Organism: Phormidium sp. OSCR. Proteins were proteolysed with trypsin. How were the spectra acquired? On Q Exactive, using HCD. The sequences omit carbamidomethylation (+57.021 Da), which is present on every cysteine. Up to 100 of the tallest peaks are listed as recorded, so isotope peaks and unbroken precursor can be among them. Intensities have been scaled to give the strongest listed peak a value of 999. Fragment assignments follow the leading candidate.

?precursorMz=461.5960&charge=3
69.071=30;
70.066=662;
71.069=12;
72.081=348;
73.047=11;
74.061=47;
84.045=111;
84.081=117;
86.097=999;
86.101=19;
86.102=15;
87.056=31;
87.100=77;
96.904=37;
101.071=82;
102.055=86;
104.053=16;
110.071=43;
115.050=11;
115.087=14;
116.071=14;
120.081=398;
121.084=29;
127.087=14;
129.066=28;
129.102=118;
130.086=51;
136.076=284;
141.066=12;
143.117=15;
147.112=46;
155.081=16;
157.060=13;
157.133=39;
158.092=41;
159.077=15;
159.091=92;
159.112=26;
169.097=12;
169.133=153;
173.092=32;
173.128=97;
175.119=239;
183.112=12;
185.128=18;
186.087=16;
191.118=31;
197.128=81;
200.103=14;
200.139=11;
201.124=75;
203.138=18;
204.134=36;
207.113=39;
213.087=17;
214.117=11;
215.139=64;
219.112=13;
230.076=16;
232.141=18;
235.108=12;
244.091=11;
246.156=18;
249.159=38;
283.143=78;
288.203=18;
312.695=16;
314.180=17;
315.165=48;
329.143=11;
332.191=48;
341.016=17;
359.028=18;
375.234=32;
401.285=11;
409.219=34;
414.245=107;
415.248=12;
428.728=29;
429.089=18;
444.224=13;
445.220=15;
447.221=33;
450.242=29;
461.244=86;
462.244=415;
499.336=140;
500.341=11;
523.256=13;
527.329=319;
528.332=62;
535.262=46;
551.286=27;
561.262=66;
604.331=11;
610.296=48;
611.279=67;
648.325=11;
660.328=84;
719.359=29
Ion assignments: 147.112 y1; 74.061 y1²⁺; 204.134 y2; 332.191 y3; 447.221 y4; 561.262 y5; 660.328 y6; 428.728 y8²⁺; 414.245 b4; 527.329 b5; 312.695 b6²⁺; 129.102 y1-H2O; 130.086 y1-NH3; 314.180 y3-H2O; 315.165 y3-NH3; 127.087 b2-NH3²⁺; 499.336 a5; 158.092 int. QG-CO; 169.133 int. PV-CO; 173.128 int. IS-CO; 183.112 int. IS-H2O; 186.087 int. QG; 197.128 int. PV; 201.124 int. IS; 214.117 int. VN; 230.076 int. ND; 244.091 int. DQ; 329.143 int. VND; 70.066 immonium P; 72.081 immonium V; 84.045 immonium Q-NH3; 84.081 immonium K-NH3; 86.097 immonium L/I; 87.056 immonium N; 101.071 immonium Q; 71.069 immonium P 13C; 415.248 b4 13C; 500.341 a5 13C; 528.332 b5 13C
Ranking:
  RISGLPVVNDQGK (confident)
PTMs: none
Chemical formula: C59H103N19O19
Error: -1.1 ppm
Intensity explained: 59%
Backbone bonds with an ion: 9 of 12
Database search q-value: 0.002
Order not shown by the fragments: R1-G4